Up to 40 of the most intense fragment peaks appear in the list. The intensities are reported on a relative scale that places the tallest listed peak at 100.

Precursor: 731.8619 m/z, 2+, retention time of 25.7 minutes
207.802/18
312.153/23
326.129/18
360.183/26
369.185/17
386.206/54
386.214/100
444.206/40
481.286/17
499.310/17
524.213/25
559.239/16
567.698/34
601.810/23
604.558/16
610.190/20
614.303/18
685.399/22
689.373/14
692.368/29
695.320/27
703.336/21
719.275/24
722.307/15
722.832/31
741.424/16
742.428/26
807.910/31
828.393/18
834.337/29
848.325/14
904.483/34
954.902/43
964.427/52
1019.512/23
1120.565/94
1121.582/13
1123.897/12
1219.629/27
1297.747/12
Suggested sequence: NEVTDYELIPGGR (almost certain, 99%)
Modified residues: none; Chemical formula: C63H99N17O23; Precursor error: -0.5 ppm; Intensity explained: 43%; Backbone bonds with an ion: 7 of 12
Interpreted peaks: y_4 386.214, y_7 741.424, y_8 904.483, y_9 1019.512, y_10 1120.565, y_11 1219.629, b_4 444.206, b_5 559.239, b_6 722.307, b_8 964.427, y_4-17 369.185, y_11-17(2+) 601.810, b_3-17 326.129

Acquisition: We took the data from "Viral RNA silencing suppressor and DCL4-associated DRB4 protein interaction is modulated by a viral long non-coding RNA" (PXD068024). Sample organism: Nicotiana benthamiana. The sample: material: leaf; treatment: TurboID-EYFP-p14 (bait); extract: streptavidin enrichment of biotinylated proteins; dose: 200 µM biotin; time: 40 h post-infiltration plus 6 h biotin; method: timsTOF Pro 2, DDA. Cleavage enzyme: trypsin.